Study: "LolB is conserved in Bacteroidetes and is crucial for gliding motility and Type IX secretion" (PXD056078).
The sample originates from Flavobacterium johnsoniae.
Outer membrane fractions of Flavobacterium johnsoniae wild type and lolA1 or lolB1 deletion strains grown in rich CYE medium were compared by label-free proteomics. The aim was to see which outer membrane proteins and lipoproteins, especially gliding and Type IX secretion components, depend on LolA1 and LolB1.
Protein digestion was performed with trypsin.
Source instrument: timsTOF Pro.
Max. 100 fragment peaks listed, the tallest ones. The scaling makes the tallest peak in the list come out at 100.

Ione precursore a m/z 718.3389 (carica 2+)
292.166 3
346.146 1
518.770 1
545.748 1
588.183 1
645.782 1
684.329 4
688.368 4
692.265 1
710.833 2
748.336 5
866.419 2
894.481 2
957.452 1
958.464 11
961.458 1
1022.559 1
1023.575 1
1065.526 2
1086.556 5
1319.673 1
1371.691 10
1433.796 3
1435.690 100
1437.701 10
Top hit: DAYKPLPM(ox)GDGQK
How sure: 90%
Mods: oxidation on M8 | Share of listed intensity explained: 74% | Backbone bonds with an ion: 3 of 12 | Order taken from the database: D1-Y3, P5-L6, P7-K13
Peak assignments: {"1435.690": "precursor", "958.464": "y9", "1086.556": "y10", "748.336": "y7", "688.368": "b6", "684.329": "y7-CH4SO", "1022.559": "y10-CH4SO"}